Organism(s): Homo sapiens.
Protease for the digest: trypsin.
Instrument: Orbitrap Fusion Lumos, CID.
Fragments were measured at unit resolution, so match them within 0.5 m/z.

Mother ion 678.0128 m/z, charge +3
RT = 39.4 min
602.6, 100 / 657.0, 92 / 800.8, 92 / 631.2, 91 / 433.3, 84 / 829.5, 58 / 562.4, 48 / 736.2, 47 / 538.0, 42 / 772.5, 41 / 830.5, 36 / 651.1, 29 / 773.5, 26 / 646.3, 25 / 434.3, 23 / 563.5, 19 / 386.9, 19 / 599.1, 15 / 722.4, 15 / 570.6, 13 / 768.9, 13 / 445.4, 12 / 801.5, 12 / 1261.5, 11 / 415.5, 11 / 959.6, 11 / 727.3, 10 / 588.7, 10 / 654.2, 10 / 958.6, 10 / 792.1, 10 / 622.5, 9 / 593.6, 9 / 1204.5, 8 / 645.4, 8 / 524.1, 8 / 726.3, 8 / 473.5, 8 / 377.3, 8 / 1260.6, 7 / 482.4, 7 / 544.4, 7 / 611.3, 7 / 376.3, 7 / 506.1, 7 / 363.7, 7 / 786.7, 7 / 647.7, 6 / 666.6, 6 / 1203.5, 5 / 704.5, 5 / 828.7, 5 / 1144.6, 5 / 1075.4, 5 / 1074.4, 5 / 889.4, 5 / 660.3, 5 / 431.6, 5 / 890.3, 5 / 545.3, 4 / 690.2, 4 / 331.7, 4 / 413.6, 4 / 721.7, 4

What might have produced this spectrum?
(+229.16)-M(+15.99)PHDYGQEGPLEGK(+229.16)
Conf.: near certain

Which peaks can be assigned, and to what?
602.6: b8^2
800.8: b12^2
631.2: b9^2
433.3: y2
829.5: y6
562.4: y3
736.2: b11^2
538.0: b7^2
772.5: y5
830.5: y6 iso1
773.5: y5 iso1
434.3: y2 iso1
563.5: y3 iso1
386.9: y5^2
445.4: b5^2
415.5: y6^2 or y2-H2O
654.2: y10^2
958.6: y7
726.3: b4
377.3: b1
1260.6: b9
611.3: b3
376.3: y1
363.7: b4^2
1203.5: b8
1074.4: b7
889.4: b5

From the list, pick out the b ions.
b1, b3, b4, b5, b7, b8, b9, b11 and b12.

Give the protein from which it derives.
Nuclear factor NF-kappa-B p105 subunit (NFKB1, P19838), residues 954 to 967.

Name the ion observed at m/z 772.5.
That peak, m/z 772.5, is y5: the last 5 residues (PLEGK), charge 1+.

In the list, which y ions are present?
y1, y2, y3, y5, y6, y7 and y10.